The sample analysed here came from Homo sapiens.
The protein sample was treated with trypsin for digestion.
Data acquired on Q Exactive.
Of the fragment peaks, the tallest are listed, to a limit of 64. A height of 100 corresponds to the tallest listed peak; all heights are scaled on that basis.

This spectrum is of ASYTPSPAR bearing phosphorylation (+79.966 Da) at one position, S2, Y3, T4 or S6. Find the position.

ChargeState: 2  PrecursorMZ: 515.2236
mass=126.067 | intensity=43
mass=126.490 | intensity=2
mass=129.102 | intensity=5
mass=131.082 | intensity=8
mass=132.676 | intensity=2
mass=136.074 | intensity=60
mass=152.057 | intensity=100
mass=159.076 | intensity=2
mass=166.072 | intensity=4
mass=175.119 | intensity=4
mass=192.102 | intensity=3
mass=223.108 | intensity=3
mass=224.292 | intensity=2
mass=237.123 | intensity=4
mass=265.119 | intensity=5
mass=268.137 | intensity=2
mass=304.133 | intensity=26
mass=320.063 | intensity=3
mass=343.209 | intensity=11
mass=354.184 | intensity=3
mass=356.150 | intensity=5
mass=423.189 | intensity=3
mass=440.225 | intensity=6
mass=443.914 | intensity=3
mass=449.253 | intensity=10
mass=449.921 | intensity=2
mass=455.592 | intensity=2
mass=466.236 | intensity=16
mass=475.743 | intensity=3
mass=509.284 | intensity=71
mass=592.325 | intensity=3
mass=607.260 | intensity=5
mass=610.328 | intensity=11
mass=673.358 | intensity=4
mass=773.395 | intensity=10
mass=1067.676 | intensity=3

S6 accounts for b4 at 423.189 and y5 at 607.260, which T4 cannot do. The observation of y5²⁺ at 304.133, b4 at 423.189 and y5 at 607.260 is consistent with S6 and inconsistent with Y3. Judged by b2 at 159.076, b4 at 423.189 and y5 at 607.260, the fit is to S6 and not to S2. The modification sits at S6, so the peptide is ASYTPS(ph)PAR.

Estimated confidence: 99%
Fragment ions: 509.284 y5-H3PO4 | 136.074 Imm-Y | 304.133 y5²⁺ | 466.236 prec-H3PO4²⁺ | 343.209 y3 | 610.328 y6-H3PO4 | 773.395 y7-H3PO4 | 131.082 a2 | 607.260 y5 | 265.119 internal YT | 237.123 internal YT-CO | 175.119 y1 | 423.189 b4 | 159.076 b2